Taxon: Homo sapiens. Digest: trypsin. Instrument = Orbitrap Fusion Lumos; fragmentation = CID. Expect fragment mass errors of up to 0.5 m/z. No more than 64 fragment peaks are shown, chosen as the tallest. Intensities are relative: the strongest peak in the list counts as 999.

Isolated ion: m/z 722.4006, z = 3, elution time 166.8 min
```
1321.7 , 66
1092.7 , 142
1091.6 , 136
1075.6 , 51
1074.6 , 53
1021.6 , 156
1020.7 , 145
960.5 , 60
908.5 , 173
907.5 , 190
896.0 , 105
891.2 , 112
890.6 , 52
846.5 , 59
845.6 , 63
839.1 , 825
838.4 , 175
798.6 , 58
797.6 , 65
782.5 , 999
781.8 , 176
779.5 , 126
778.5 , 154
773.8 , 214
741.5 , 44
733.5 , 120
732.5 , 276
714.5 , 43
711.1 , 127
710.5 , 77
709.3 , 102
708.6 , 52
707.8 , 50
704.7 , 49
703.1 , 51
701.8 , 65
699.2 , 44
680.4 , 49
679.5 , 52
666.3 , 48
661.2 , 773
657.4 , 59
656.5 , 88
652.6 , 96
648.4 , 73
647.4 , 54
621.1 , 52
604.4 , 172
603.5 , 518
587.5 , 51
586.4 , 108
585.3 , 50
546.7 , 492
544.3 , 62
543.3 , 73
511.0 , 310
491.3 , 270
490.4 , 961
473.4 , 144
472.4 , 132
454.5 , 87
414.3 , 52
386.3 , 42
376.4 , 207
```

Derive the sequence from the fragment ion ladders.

Neutral mass 2164.180 Da (precursor m/z 722.4006, 3+).

The y series is read from the C-terminus and starts from water plus a proton (19.018):
y1 376.4: +357.4 = K(+229.16)
y2 490.4: +114.0 = N
y3 603.5: +113.1 = L/I
y4 732.5: +129.0 = E
y5 845.6: +113.1 = L/I
y6 960.5: +114.9 = D
y7 1074.6: +114.1 = N
Delta (MH+ - last y): 1090.6 = unidentified residues

b series, reading in from the N-terminus, initial value a proton (1.007):
b? 679.5: +678.5 = unidentified residues
b? 778.5: +99.0 = V
b? 907.5: +129.0 = E
b? 1020.7: +113.2 = L/I
b? 1091.6: +70.9 = A

Sequence with mass gaps: [gap 678.5]VELANDLELNK[+229.1629]. I and L are not distinguished.

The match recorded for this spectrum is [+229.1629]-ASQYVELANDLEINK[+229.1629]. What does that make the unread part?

[+229.1629]-ASQY weighs 678.354, for the gap of 678.5.
The whole peptide comes to 2164.178 Da, against 2164.180 measured.

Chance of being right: 99%
Assignments: 376.4 (y1) | 454.5 (b6++) | 472.4 (y2-H2O) | 473.4 (y2-NH3) | 490.4 (y2) | 491.3 (y2 isotope) | 511.0 (b7++) | 546.7 (b8++) | 585.3 (y3-H2O) | 586.4 (y3-NH3) | 587.5 (y3-NH3 isotope) | 603.5 (y3) | 604.4 (y3 isotope) | 661.2 (b10++) | 679.5 (b4) | 708.6 (b11-H2O++) | 714.5 (y4-H2O) | 732.5 (y4) | 733.5 (y4 isotope) | 778.5 (b5) | 781.8 (b12++) | 838.4 (b13++) | 845.6 (y5) | 907.5 (b6) | 960.5 (y6) | 1020.7 (b7) | 1074.6 (y7) | 1091.6 (b8)